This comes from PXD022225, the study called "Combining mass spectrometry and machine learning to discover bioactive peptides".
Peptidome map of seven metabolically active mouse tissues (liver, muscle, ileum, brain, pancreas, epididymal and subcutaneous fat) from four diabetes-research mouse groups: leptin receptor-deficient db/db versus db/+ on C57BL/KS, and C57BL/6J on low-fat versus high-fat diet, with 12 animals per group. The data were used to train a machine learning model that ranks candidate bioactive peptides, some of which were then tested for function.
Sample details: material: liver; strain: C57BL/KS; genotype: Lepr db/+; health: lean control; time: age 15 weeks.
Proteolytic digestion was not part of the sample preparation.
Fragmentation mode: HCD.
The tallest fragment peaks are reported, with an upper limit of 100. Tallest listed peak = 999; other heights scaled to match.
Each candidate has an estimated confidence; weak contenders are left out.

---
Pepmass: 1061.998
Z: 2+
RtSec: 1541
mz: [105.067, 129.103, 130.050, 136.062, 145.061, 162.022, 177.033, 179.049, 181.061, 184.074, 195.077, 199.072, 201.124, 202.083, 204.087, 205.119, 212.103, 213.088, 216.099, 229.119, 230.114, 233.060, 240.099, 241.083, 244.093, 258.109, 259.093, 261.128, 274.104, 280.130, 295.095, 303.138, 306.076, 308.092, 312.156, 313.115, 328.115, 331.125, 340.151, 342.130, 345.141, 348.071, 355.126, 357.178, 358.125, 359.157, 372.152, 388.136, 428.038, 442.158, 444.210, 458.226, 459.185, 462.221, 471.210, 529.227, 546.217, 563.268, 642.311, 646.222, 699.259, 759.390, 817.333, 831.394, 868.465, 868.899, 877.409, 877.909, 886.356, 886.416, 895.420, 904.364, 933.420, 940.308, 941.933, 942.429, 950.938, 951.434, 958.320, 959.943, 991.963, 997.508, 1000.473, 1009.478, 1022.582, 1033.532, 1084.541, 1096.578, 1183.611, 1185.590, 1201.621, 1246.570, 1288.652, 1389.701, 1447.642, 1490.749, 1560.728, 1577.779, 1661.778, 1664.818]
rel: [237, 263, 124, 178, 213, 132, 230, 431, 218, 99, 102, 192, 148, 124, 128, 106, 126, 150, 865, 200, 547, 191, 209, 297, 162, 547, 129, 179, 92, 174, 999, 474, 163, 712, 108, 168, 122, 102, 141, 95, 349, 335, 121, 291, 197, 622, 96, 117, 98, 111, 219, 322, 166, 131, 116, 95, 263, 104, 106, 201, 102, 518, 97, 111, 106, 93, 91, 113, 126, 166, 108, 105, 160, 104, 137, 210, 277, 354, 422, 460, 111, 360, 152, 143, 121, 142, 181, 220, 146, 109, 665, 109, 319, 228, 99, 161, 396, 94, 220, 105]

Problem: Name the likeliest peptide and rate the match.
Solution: SQENSSTTSPARNSLTQEVS (99%)

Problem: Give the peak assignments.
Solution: 205.119 y(2), 462.221 y(4), 563.268 y(5), 1033.532 y(9), 1201.621 y(11), 1288.652 y(12), 1389.701 y(13), 1490.749 y(14), 1577.779 y(15), 1664.818 y(16), 216.099 b(2), 345.141 b(3), 459.185 b(4), 546.217 b(5), 1246.570 b(12), 1447.642 b(14), 1560.728 b(15), 1661.778 b(16), 831.394 b(16) 2+, 895.420 b(17) 2+, 959.943 b(18) 2+, 1009.478 b(19) 2+, 444.210 y(4)-H2O, 1183.611 y(11)-H2O, 199.072 b(2)-NH3, 328.115 b(3)-NH3, 442.158 b(4)-NH3, 817.333 b(8)-H2O, 904.364 b(9)-H2O, 886.416 b(17)-H2O 2+, 950.938 b(18)-H2O 2+, 951.434 b(18)-NH3 2+, 1000.473 b(19)-H2O 2+, 313.115 int. ENS-H2O, 331.125 int. ENS, 357.178 int. QEV, 359.157 int. TQE, 372.152 int. QEN, 458.226 int. TQEV

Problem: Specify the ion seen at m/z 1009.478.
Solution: m/z 1009.478 is assigned as b(19) 2+, that is, the first 19 residues (SQENSSTTSPARNSLTQEV), charge 2+.

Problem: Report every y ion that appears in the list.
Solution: y2, y4, y5, y9, y11, y12, y13, y14, y15 and y16.